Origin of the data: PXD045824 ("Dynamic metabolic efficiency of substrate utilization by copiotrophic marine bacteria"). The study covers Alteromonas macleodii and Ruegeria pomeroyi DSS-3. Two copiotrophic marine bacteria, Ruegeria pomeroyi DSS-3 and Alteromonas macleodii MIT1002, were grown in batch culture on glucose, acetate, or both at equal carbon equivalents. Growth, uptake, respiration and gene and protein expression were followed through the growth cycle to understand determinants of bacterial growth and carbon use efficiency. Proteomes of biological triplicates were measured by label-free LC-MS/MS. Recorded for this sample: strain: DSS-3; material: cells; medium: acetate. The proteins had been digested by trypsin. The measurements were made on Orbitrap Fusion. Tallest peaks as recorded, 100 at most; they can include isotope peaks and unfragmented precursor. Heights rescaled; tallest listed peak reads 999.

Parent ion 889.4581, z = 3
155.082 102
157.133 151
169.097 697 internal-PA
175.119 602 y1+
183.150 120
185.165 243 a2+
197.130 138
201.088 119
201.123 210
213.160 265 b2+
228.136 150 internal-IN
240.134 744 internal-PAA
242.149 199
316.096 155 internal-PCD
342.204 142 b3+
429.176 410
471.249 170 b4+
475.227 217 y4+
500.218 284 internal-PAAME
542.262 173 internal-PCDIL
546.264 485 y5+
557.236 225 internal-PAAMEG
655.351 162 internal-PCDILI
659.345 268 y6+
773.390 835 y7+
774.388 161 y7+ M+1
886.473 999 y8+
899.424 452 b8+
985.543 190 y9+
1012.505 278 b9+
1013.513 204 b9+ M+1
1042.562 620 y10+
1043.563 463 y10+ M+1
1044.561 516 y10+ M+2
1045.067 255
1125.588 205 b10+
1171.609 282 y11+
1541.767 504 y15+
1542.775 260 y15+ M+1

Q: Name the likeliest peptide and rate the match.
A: VLEEPCDILIPAAMEGVINLANADR (0.99)

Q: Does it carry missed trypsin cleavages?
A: No site was missed.

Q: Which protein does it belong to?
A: Glutamate dehydrogenase (SPO1743, Q5LSM4, Ruegeria pomeroyi), residues 297 to 321.

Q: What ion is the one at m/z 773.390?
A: That peak, m/z 773.390, is y7+: the last 7 residues (NLANADR), charge 1+.